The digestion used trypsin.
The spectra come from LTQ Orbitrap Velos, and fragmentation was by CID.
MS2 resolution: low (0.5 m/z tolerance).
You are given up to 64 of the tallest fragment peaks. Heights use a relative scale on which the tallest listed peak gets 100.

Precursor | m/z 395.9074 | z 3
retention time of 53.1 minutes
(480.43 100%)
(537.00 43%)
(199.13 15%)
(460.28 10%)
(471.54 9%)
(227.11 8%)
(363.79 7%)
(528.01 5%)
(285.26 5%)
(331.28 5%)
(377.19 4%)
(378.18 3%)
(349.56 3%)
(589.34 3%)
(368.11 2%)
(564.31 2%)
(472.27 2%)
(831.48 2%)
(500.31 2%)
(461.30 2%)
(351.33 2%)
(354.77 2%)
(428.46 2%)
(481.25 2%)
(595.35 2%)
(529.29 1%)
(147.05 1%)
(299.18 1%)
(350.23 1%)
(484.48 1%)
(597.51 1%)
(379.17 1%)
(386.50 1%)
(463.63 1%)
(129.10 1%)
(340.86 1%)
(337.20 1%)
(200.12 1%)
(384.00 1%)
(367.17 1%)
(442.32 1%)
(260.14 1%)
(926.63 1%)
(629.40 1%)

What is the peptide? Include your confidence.
LIKELEEALK (firm, 99%)

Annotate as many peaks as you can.
331.28: y3, 460.28: y4, 589.34: y5, 831.48: y7, 480.43: y8++, 537.00: y9++, 227.11: b2, 363.79: b6++, 471.54: y8-H2O++, 528.01: y9-H2O++, 199.13: a2, 461.30: y4 isotope

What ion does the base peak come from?
Peak m/z 480.43 -> y8++: the last 8 residues (KELEEALK), charge 2+.

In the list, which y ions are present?
y3, y4, y5, y7, y8 and y9.